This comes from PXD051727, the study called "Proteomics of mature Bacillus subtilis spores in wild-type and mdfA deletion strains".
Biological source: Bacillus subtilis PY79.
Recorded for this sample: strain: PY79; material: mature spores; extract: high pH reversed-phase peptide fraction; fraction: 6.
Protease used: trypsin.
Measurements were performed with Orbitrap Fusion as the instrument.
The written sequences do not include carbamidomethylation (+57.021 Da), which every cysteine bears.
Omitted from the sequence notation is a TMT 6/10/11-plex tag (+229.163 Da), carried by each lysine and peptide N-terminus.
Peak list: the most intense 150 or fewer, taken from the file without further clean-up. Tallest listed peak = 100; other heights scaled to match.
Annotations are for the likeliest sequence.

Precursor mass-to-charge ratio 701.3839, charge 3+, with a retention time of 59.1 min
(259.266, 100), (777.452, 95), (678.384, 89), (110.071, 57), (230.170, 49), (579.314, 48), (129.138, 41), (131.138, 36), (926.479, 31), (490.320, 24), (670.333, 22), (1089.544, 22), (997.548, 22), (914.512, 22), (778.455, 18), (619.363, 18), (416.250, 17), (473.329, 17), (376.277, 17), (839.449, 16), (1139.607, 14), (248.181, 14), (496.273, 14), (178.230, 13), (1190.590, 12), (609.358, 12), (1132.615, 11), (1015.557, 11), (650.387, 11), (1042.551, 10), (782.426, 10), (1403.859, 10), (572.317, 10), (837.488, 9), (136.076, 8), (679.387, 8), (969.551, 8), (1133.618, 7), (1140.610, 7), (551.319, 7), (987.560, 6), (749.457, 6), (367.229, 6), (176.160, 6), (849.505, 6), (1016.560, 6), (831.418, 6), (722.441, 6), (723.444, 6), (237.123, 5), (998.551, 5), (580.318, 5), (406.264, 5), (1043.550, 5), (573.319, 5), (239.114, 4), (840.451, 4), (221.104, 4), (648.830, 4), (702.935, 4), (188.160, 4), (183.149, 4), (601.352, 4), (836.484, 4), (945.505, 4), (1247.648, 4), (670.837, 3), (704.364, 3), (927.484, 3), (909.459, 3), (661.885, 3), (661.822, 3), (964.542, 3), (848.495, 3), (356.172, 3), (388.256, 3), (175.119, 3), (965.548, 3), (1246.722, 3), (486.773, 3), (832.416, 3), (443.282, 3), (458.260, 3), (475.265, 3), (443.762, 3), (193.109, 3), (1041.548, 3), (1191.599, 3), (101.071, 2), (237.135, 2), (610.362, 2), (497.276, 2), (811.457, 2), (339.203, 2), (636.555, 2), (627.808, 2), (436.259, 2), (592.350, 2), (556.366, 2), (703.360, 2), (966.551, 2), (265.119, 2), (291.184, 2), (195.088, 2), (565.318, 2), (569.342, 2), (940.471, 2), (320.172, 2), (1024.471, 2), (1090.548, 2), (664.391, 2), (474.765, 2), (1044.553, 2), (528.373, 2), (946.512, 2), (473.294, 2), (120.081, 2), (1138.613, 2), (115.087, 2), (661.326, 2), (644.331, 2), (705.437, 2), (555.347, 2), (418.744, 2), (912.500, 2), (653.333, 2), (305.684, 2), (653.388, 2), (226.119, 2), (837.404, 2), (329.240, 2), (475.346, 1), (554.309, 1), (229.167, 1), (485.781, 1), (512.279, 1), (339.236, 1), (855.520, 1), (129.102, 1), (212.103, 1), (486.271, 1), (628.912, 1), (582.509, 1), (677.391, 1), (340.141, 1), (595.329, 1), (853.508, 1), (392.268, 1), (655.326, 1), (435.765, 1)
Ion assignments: 175.12 y1+; 475.27 y5+; 572.32 y6+; 703.36 y7+; 831.42 y8+; 1041.55 y10+; 1138.61 y11+; 579.31 y16+++; 367.23 b1+; 496.27 b2+; 609.36 b3+; 722.44 b4+; 836.48 b5+; 418.74 b5++; 964.54 b6+; 554.31 y6-H2O+; 512.28 y10-H2O++; 339.24 a1+; 101.07 immonium Q; 110.07 immonium H; 230.17 intact tag; 129.14 reporter; 131.14 reporter; 497.28 b2+ M+1; 573.32 y6+ M+1; 610.36 b3+ M+1; 832.42 y8+ M+1; 965.55 b6+ M+1; 966.55 b6+ M+2
Proposed peptide: HELLNQPPIQMPGGSVR (99%)
Modifications: only the fixed ones; Molecular formula: C89[13C]4H153N26[15N]O26S; Calculated monoisotopic mass: 2101.1305 Da; Precursor mass error: -0.3 ppm; Bond coverage: 12 of 16; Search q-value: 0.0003; From protein: Oxalate decarboxylase OxdD (oxdD, O34767); Residues: 236-252; Residues the ladder does not order: P8-I9, G13-V16